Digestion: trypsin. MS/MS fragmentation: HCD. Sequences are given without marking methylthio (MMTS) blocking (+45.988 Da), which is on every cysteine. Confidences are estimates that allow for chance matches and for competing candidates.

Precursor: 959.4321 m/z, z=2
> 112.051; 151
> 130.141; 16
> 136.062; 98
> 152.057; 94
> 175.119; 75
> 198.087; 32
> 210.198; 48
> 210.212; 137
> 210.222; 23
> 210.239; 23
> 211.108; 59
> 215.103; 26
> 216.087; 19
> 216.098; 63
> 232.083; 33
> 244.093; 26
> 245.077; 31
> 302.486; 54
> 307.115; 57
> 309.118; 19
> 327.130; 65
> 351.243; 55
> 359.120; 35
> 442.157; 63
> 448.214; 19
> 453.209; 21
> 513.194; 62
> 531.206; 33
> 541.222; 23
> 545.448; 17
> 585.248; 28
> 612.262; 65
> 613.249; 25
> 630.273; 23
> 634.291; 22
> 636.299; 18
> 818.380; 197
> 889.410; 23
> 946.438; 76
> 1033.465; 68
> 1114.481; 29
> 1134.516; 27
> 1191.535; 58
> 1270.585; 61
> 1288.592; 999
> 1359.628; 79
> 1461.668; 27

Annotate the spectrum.
* 175.12 = y1
* 198.09 = internal NT-H2O
* 215.10 = b2
* 216.10 = internal NT
* 244.09 = internal EN
* 245.08 = internal DE
* 359.12 = internal DEN
* 448.21 = y4
* 541.22 = b5-H2O
* 612.26 = b6-H2O
* 613.25 = b6-NH3
* 630.27 = b6
* 634.29 = y5
* 818.38 = y7
* 889.41 = y8
* 946.44 = y9
* 1033.47 = y10
* 1134.52 = y11
* 1191.54 = y12
* 1270.59 = y13-H2O
* 1288.59 = y13
* 1359.63 = y14

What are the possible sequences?
VDENTAPGTSGAPSWTGDR
Estimated confidence: 0.99
Not ruled out: n/a

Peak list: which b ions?
b2 and b6.

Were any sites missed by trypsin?
No missed cleavages.

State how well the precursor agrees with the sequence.
Calculated m/z 959.4323 implies an error of -0.2 ppm.